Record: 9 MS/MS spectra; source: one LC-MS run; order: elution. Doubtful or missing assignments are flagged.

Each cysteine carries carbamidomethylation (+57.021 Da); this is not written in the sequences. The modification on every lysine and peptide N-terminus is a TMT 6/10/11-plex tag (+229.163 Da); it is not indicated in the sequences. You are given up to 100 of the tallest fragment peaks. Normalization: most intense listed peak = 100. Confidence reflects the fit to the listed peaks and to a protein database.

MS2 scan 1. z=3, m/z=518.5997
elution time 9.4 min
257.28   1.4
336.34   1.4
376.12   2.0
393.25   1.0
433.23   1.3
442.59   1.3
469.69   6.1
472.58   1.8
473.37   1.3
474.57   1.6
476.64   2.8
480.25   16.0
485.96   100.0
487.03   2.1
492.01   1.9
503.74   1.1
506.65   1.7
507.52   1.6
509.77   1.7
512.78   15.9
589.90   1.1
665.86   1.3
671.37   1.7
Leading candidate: RGS[Phospho]GSESAHK 55%; alternatively RGSGS[Phospho]ESAHK 40%
Labelled peaks under the best match: [(376.12, "y1+"), (476.64, "b7-H2O++")]

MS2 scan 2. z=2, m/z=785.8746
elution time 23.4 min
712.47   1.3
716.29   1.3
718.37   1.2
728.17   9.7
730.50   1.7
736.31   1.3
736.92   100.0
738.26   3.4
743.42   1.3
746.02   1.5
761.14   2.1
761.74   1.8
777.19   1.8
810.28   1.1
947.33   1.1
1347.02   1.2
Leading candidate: RAS[Phospho]GEPSVESSR 45%; alternatively RASGEPS[Phospho]VESSR 5%
Labelled peaks under the best match: [(712.47, "b5-H3PO4+"), (736.92, "precursor-H3PO4++"), (761.14, "y7+")]

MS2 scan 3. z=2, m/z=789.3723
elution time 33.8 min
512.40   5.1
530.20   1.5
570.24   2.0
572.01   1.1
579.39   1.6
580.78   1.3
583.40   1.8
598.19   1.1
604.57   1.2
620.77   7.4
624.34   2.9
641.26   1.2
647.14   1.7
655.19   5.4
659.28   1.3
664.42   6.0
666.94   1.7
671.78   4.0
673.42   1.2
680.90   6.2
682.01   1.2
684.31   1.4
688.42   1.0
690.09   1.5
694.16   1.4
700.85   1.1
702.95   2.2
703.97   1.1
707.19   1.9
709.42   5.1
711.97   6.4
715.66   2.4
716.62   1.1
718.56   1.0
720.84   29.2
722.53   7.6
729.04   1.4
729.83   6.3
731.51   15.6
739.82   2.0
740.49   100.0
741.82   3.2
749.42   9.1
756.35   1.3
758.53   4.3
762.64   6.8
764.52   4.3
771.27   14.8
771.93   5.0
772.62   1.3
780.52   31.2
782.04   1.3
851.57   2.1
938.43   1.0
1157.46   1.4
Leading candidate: RGS[Phospho]ATSSSNTSLT 50%; alternatively RGSAT[Phospho]SSSNTSLT 35%; alternatively RGSATS[Phospho]SSNTSLT 10%
Labelled peaks under the best match: [(512.40, "b3-H3PO4+"), (583.40, "b4-H3PO4+"), (624.34, "b11-H3PO4++"), (664.42, "b4-NH3+"), (680.90, "b12-H3PO4++"), (684.31, "b5-H3PO4+"), (709.42, "y7+"), (720.84, "b12-H2O++"), (740.49, "precursor-H3PO4++"), (764.52, "b5-H2O+"), (771.27, "b6-H3PO4+"), (780.52, "precursor-H2O++"), (851.57, "b6-H2O+")]

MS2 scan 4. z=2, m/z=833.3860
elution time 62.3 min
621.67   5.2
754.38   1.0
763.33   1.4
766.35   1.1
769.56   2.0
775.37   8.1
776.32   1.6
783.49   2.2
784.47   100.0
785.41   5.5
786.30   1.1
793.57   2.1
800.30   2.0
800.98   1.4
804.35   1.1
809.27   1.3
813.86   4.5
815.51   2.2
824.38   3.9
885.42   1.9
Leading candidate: RMSMS[Phospho]SISSGSAR 20%; alternatively RMS[Phospho]MSSISSGSAR 20%; alternatively RMSMSS[Phospho]ISSGSAR 5%; alternatively RMSMSSIS[Phospho]SGSAR 5%
Labelled peaks under the best match: [(784.47, "precursor-H3PO4++"), (804.35, "b5-H3PO4+"), (824.38, "precursor-H2O++")]

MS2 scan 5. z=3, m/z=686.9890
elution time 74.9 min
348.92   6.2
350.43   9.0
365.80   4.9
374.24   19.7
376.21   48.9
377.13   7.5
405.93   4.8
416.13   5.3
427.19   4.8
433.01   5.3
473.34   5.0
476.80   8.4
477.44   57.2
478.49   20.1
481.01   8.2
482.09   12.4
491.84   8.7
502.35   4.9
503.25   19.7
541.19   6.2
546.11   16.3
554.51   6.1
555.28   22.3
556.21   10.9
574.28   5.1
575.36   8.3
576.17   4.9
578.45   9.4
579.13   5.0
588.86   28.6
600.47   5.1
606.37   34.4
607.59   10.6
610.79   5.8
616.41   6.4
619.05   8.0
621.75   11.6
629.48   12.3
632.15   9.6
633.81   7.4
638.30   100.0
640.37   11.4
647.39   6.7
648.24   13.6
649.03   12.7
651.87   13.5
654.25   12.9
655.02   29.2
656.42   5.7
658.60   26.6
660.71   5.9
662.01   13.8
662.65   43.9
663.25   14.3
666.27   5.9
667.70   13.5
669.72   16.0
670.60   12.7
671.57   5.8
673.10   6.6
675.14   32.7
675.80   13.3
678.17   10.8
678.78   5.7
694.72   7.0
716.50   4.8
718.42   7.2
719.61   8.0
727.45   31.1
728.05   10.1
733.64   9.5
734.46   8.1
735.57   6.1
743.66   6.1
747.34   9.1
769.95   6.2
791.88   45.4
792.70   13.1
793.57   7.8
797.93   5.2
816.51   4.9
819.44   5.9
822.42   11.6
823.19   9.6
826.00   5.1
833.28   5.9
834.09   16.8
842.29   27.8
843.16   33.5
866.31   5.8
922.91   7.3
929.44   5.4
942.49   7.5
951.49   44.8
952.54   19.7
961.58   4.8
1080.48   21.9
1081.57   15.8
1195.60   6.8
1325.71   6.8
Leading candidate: VTGS[Phospho]PAEEDEEETK 80%; alternatively VT[Phospho]GSPAEEDEEETK 15%
Labelled peaks under the best match: [(376.21, "y1+"), (377.13, "y1+ 13C"), (427.19, "b7-H3PO4++"), (477.44, "y2+"), (478.49, "y2+ 13C"), (491.84, "b8-H3PO4++"), (606.37, "y3+"), (654.25, "b4+"), (655.02, "y9++"), (662.65, "b10++"), (727.45, "b11++"), (791.88, "b12++"), (822.42, "b6+"), (842.29, "b13++"), (951.49, "b7+"), (952.54, "b7+ 13C"), (1080.48, "b8+"), (1081.57, "b8+ 13C"), (1195.60, "b9+")]

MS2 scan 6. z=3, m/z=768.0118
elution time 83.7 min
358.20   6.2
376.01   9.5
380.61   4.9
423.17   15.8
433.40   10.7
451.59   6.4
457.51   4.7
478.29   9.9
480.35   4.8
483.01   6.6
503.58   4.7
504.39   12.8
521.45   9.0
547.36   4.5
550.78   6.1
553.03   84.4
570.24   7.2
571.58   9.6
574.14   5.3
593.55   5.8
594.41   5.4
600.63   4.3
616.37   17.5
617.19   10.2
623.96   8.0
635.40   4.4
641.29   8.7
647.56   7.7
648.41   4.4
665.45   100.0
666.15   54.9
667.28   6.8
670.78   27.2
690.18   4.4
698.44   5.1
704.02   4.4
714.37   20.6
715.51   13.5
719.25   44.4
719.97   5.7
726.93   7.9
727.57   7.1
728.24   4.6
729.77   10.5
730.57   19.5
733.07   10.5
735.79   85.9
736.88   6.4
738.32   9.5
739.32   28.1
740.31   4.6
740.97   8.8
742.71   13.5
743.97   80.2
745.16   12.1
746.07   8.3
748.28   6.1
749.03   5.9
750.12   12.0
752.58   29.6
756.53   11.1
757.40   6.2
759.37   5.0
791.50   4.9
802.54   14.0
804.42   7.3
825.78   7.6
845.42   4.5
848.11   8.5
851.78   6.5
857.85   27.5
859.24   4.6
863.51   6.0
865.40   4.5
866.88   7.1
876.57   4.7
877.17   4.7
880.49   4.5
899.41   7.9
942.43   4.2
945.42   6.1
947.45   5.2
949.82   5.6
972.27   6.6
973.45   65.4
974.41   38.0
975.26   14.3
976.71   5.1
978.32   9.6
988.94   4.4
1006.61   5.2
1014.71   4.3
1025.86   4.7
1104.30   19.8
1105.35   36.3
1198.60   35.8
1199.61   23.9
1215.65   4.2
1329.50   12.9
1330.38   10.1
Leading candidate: TAPSAGMQPQPSLCS[Phospho]SAM[Oxidation]R 55%; alternatively TAPSAGMQPQPS[Phospho]LCSSAM[Oxidation]R 30%; alternatively TAPSAGMQPQPSLCSS[Phospho]AM[Oxidation]R 15%
Labelled peaks under the best match: [(423.17, "b7++"), (504.39, "y8++"), (553.03, "y9++"), (616.37, "y11-H3PO4++"), (665.45, "y11++"), (714.37, "b6+"), (729.77, "y12++"), (735.79, "precursor-H3PO4+++"), (739.32, "b13-H2O++"), (845.42, "b7+"), (973.45, "b8+"), (974.41, "b8+ 13C"), (1104.30, "y9+"), (1198.60, "b10+"), (1199.61, "b10+ 13C"), (1329.50, "y11+"), (1330.38, "y11+ 13C")]

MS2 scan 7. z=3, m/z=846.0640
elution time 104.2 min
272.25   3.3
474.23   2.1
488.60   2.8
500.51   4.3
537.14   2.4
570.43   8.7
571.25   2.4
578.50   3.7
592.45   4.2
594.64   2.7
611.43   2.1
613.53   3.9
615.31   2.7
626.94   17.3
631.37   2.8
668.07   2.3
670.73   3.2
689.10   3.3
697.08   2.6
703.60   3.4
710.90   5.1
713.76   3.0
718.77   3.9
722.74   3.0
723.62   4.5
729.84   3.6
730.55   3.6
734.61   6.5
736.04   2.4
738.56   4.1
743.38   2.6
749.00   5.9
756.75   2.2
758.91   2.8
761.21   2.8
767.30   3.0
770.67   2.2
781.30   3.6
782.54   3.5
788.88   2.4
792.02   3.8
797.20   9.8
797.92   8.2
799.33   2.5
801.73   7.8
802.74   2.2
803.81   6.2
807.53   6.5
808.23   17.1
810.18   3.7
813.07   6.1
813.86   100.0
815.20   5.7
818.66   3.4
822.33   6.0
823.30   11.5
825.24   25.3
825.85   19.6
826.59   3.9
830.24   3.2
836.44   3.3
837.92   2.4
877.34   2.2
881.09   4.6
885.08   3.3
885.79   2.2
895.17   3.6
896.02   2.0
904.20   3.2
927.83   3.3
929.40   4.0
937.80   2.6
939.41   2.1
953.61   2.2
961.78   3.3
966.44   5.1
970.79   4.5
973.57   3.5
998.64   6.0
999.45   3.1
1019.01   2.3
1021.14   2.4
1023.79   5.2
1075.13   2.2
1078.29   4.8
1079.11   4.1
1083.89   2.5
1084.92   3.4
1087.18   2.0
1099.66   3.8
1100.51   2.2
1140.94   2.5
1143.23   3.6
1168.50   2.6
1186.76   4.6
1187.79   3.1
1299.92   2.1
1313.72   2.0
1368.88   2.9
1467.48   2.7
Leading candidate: NLHQSNFS[Phospho]LSGAQIDDNNPR 75%; alternatively NLHQS[Phospho]NFSLSGAQIDDNNPR 20%
Labelled peaks under the best match: [(272.25, "y2+"), (570.43, "b8-H3PO4++"), (615.31, "y5+"), (626.94, "b9-H3PO4++"), (734.61, "b12-H3PO4++"), (813.86, "precursor-H3PO4+++"), (825.24, "y7-H2O+"), (1099.66, "y10+"), (1100.51, "y10+ 13C")]

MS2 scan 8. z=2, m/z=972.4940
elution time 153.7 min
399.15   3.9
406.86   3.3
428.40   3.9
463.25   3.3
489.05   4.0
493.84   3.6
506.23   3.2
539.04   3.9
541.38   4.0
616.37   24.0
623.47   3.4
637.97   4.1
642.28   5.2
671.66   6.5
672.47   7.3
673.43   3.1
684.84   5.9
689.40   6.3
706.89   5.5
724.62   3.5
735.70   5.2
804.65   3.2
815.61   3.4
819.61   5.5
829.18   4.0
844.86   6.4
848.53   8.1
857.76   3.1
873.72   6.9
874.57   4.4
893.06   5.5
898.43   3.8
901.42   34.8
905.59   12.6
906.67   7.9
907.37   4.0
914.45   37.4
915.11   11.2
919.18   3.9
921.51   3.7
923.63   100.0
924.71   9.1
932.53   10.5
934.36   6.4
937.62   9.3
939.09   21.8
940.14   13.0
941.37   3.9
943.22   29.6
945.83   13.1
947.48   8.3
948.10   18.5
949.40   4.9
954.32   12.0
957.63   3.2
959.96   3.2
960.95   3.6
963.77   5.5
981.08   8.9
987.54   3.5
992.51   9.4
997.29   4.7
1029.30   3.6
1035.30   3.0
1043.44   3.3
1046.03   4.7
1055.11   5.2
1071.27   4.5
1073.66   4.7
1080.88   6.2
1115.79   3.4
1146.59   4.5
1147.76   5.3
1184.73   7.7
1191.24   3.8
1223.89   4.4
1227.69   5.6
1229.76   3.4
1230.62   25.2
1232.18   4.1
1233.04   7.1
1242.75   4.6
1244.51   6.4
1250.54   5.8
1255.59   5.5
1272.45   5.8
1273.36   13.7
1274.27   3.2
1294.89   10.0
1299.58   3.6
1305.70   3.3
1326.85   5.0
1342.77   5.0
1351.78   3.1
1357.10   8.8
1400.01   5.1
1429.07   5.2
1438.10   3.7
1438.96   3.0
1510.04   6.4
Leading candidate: DTTS[Phospho]PMELAALEK 80%; alternatively DT[Phospho]TSPMELAALEK 10%; alternatively DTT[Phospho]SPMELAALEK 5%
Labelled peaks under the best match: [(616.37, "b4-H3PO4+"), (672.47, "y4-NH3+"), (673.43, "y4-NH3+ 13C"), (689.40, "y4+"), (914.45, "a6+"), (923.63, "precursor-H3PO4++"), (1230.62, "y9+"), (1255.59, "b9+"), (1299.58, "y10-H3PO4+")]

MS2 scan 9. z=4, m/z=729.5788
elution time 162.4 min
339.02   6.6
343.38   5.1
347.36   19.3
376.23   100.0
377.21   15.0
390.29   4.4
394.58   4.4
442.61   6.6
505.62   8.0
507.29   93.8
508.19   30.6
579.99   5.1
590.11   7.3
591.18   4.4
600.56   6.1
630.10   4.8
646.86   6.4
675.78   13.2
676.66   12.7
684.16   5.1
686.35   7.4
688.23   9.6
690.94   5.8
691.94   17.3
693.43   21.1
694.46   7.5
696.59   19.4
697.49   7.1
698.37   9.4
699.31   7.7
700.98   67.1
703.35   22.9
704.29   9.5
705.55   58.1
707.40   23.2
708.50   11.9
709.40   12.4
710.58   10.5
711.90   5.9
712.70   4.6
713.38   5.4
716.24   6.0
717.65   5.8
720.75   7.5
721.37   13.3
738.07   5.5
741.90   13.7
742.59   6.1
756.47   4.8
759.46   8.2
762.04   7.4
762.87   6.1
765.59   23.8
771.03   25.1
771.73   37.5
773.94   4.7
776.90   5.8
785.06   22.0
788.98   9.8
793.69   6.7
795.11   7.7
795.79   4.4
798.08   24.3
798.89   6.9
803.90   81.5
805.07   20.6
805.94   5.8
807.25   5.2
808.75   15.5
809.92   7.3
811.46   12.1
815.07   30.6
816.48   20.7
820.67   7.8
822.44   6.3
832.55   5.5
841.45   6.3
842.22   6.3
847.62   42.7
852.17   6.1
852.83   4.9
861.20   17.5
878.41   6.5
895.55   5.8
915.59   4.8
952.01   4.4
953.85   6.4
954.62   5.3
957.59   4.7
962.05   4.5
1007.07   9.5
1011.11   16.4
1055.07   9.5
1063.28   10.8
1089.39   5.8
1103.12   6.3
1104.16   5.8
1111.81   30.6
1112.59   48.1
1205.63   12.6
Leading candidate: IAELEEERSQGS[Phospho]T[Phospho]SNSDWMK 45%; alternatively IAELEEERSQGS[Phospho]TS[Phospho]NSDWMK 25%; alternatively IAELEEERS[Phospho]QGST[Phospho]SNSDWMK 10%; alternatively IAELEEERS[Phospho]QGS[Phospho]TSNSDWMK 5%
Labelled peaks under the best match: [(347.36, "y3++"), (376.23, "y1+"), (377.21, "y1+ 13C"), (507.29, "y2+"), (508.19, "y2+ 13C"), (693.43, "y3+"), (694.46, "y3+ 13C"), (705.55, "precursor-H3PO4++++"), (771.03, "b12-H3PO4++"), (815.07, "y11++"), (895.55, "y5+"), (962.05, "b15-H3PO4++"), (1011.11, "b15++"), (1063.28, "b17-H3PO4++"), (1111.81, "b17++")]

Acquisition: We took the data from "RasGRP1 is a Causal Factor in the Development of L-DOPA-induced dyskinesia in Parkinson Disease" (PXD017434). The sample is from Mus musculus. Experimental condition: material: striatum; treatment: L-DOPA; extract: phosphopeptide enrichment (Fe-NTA). Proteins were subjected to digestion with trypsin. Measured on Orbitrap Fusion (CID). Fragment masses are of low resolution, good to about 0.5 m/z.